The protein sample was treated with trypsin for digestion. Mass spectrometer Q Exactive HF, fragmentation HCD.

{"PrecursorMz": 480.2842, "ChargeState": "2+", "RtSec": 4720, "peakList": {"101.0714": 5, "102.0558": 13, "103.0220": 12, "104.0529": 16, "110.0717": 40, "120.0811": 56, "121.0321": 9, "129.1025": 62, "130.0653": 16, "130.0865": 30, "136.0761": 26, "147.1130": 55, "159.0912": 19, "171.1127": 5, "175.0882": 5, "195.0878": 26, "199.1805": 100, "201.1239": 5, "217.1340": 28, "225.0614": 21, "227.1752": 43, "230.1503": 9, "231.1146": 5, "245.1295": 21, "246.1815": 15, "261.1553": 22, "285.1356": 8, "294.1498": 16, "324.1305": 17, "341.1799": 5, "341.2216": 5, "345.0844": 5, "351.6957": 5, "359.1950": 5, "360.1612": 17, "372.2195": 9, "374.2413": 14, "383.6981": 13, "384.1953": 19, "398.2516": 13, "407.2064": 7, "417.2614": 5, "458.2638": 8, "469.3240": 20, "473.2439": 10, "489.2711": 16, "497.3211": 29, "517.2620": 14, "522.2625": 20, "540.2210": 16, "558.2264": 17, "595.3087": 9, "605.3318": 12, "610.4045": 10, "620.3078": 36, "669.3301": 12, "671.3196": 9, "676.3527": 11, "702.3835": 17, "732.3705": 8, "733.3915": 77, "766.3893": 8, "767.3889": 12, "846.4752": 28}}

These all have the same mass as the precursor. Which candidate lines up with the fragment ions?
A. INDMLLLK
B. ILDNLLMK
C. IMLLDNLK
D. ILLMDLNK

Option D.

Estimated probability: 99%
Fragment assignments:
ion	m/z
Imm-M	104.0529
y1-18	129.1025
y1-17	130.0865
y1	147.1130
a2	199.1805
b2	227.1752
y2	261.1553
internal LMD	360.1612
y3	374.2413
internal LLMD	473.2439
y4	489.2711
y5	620.3078
y6	733.3915
y7	846.4752
Apparently also in the isolation window: GHEFSIPFVEM[+15.9949]K [z=3] - b2 195.0878, y2 294.1498, b3 324.1305, y4 522.2625, y5 669.3301, b6 671.3196